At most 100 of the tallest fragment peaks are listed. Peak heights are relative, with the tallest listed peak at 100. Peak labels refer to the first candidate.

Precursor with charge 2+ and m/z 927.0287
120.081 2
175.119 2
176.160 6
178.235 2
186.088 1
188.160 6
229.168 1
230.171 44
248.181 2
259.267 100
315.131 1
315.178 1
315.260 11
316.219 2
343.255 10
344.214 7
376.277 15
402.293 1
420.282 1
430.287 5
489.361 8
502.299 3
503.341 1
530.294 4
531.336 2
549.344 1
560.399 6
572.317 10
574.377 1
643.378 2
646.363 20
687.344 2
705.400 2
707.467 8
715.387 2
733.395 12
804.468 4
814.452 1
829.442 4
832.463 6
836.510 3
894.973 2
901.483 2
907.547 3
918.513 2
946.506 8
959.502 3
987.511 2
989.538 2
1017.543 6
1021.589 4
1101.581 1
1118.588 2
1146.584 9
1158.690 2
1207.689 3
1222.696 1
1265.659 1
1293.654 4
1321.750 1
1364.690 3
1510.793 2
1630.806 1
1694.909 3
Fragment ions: 120.08 (Imm-F); 186.09 (NA internal); 230.17 (intact tag); 315.13 (NAE internal); 315.26 (a1); 343.26 (b1); 376.28 (y1); 402.29 (a2); 430.29 (b2); 489.36 (y2); 503.34 (a3); 531.34 (b3); 560.40 (y3); 646.36 (b4); 705.40 (a5); 707.47 (y4); 715.39 (b5-H2O); 733.40 (b5); 804.47 (a6); 814.45 (b6-H2O); 832.46 (b6); 836.51 (y5); 907.55 (y6); 918.51 (p-NH3^2); 946.51 (b7); 1017.54 (b8); 1021.59 (y7); 1118.59 (a9); 1146.58 (b9); 1207.69 (y9); 1265.66 (a10); 1293.65 (b10); 1364.69 (b11); 1510.79 (y12)
Match: [TMT6plex]-ISTDSVNAEFALK[TMT6plex]
ID confidence: confident
Modifications: a TMT 6/10/11-plex tag on the N-terminus and a TMT 6/10/11-plex tag on K13
Calculated monoisotopic mass: 1852.0348 Da
Mass error: +4.4 ppm
Cleavages seen: 12 of 12
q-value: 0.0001
Source protein: Phosphoenolpyruvate-protein phosphotransferase (ptsI, P08838)
Location: 93-105
Protein's organism: Bacillus subtilis
Neutral mass: 1852.043 Da

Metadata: This sample is of Bacillus subtilis PY79 origin. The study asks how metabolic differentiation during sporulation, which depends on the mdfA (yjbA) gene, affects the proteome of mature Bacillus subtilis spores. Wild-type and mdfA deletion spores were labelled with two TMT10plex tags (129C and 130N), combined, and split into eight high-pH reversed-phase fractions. Experimental condition: strain: PY79; material: mature spores; extract: high pH reversed-phase peptide fraction; fraction: 4. Enzymatic digestion was performed using trypsin. MS/MS acquired on Orbitrap Fusion.